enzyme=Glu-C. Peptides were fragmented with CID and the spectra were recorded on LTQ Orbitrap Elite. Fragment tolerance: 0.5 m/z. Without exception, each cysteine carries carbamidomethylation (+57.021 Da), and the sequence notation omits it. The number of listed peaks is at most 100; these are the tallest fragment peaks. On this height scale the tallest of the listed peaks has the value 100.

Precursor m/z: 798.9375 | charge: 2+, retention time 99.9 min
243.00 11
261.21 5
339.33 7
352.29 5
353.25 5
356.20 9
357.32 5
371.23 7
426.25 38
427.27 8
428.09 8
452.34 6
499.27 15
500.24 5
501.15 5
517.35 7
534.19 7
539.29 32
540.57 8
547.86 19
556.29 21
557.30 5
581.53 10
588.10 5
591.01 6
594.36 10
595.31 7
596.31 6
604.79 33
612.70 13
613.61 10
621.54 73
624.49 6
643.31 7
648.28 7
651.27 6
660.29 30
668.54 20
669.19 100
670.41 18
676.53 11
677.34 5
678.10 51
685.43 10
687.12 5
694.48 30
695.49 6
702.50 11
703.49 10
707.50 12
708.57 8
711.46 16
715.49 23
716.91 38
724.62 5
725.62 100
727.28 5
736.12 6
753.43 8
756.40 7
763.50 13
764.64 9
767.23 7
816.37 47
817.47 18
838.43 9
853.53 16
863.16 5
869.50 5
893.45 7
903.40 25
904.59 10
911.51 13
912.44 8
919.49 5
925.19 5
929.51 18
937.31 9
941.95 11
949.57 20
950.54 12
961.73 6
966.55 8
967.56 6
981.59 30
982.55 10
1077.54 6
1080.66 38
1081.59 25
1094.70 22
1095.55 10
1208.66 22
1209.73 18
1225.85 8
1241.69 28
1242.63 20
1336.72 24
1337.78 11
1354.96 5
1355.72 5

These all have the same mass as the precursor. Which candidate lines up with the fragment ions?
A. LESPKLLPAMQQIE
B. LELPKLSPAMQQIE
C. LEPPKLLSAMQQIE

Option: B; peptide: LELPKLSPAMQQIE.

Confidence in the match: very strong, 99%
Fragment matches: {"261.21": "y2", "517.35": "y4", "648.28": "y5", "816.37": "y7", "903.40": "y8", "1241.69": "y11", "621.54": "y11++", "678.10": "y12++", "243.00": "b2", "356.20": "b3", "694.48": "b6", "949.57": "b9", "1080.66": "b10", "1208.66": "b11", "604.79": "b11++", "1336.72": "b12", "725.62": "b13++", "371.23": "y3-H2O", "499.27": "y4-H2O", "676.53": "b6-H2O", "763.50": "b7-H2O", "669.19": "b12++ or y12-H2O++", "695.49": "b6 iso1", "817.47": "y7 iso1", "904.59": "y8 iso1", "950.54": "b9 iso1", "1081.59": "b10 iso1", "1209.73": "b11 iso1", "1242.63": "y11 iso1", "1337.78": "b12 iso1"}